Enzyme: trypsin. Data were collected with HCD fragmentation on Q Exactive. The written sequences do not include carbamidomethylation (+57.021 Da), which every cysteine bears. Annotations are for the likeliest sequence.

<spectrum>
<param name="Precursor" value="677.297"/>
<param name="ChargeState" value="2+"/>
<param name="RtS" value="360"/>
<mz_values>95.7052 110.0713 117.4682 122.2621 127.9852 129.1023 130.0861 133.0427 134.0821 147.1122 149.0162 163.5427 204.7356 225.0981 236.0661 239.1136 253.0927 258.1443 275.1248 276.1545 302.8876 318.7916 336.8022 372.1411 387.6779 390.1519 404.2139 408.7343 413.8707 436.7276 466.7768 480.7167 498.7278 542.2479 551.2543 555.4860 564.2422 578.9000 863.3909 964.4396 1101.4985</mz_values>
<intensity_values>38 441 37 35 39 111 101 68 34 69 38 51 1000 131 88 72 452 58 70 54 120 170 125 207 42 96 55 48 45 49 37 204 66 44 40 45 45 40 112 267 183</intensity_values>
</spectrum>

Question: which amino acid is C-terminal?
K (lysine).

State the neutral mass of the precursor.
Result 1352.579 Da; calc: (m/z − 1.00728) × 2.

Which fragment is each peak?
253.0927 is b2; 110.0713 is Imm-H; 964.4396 is y8; 372.1411 is b3-H2O; 1101.4985 is y9; 225.0981 is a2; 863.3909 is y7; 129.1023 is y1-H2O; 130.0861 is y1-NH3; 390.1519 is b3; 239.1136 is int HT; 275.1248 is int HH; 147.1122 is y1; 133.0427 is Imm-C(cam); 258.1443 is y2-H2O; 404.2139 is y3; 276.1545 is y2; 564.2422 is y4; 542.2479 is y9-H2O 2+; 387.6779 is y6-H2O 2+; 551.2543 is y9 2+

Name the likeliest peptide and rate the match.
  DHHTADLCQEK (prob. 99%)

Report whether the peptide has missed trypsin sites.
There are none.

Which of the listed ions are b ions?
b2 and b3.

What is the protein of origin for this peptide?
Protein-glutamine gamma-glutamyltransferase 2 (Tgm2, P21981), residues 20 to 30.